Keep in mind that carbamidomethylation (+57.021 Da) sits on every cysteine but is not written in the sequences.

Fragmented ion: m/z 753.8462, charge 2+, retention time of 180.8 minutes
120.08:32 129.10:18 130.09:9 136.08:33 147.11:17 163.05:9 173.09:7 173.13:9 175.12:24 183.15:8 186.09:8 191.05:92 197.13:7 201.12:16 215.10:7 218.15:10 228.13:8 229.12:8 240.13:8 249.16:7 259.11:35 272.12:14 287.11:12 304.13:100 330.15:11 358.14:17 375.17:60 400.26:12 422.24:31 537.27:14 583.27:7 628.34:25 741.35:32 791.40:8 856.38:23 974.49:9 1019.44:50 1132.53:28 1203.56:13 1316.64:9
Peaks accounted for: 147.11 y1, 218.15 y2, 422.24 y4, 537.27 y5, 741.35 y7, 856.38 y8, 1019.44 y9, 1132.53 y10, 1203.56 y11, 1316.64 y12, 191.05 b1, 304.13 b2, 375.17 b3, 129.10 y1-18, 130.09 y1-17, 201.12 y2-17, 240.13 b2-64, 163.05 a1, 120.08 imm F, 136.08 imm Y
Candidates, best first:
  (carb)-M(ox)LAIYDGFDGFAK | 99%
Monoisotopic mass: 1505.6861 Da
Mass error: -5.5 ppm
Backbone bonds with an ion: 10 of 12
Protein: ATP-dependent 6-phosphofructokinase, platelet type (PFKP, Q01813)
Species: Homo sapiens
Precursor neutral mass: 1505.678 Da

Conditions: The origin of the sample is Homo sapiens. Experimental condition: run type: fraction series; strain: HEK293; material: cells; dose: 250 µg peptide; fraction: 01. Enzyme used for proteolysis: trypsin. Fragmentation: HCD.